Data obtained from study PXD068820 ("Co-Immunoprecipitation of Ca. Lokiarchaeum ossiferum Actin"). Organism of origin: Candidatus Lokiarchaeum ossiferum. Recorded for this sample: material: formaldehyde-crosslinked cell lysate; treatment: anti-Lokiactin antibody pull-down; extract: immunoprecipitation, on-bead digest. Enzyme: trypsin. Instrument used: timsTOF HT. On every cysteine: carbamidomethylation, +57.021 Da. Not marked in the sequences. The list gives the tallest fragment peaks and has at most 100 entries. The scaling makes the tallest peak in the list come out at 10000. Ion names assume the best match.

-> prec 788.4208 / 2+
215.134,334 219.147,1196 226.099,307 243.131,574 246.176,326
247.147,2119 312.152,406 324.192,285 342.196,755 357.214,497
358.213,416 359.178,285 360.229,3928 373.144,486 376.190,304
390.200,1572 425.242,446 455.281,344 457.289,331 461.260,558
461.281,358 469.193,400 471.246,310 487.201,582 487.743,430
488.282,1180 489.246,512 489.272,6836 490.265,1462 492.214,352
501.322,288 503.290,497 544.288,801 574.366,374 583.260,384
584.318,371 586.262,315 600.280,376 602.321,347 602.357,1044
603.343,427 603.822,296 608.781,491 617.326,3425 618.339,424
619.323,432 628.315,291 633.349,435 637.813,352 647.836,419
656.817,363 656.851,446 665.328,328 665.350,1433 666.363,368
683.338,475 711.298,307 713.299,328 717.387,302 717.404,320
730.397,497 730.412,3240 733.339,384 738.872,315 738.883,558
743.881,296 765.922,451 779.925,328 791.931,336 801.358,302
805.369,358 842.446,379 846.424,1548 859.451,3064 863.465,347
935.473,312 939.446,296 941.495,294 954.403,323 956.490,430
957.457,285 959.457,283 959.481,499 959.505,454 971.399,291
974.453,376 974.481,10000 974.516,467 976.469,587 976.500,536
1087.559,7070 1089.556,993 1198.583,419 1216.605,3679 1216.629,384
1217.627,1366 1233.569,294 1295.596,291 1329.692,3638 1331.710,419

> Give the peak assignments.
488.282 y4+; 617.326 y5+ +E; 730.412 y6+ +I; 859.451 y7+ +E; 974.481 y8+ +D; 487.743 y8++; 1087.559 y9+ +I; 544.288 y9++; 1216.605 y10+ +E; 1329.692 y11+ +L; 665.350 y11++; 738.883 y12++ +F; 247.147 b2+ +VF; 360.229 b3+ +L; 489.272 b4+ +E; 602.357 b5+ +I; 717.387 b6+ +D; 846.424 b7+ +E; 959.505 b8+ +I; 357.214 y3-NH3+; 957.457 y8-NH3+; 1198.583 y10-H2O+; 941.495 b8-H2O+; 219.147 a2+; 390.200 internal FLE; 471.246 internal LEID; 487.201 internal EIDE; 503.290 internal FLEI

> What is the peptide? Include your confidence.
  VFLEIDEIENQVK [almost certain, 99%]

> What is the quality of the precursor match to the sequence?
Error +5.0 ppm vs. calculated m/z 788.4169.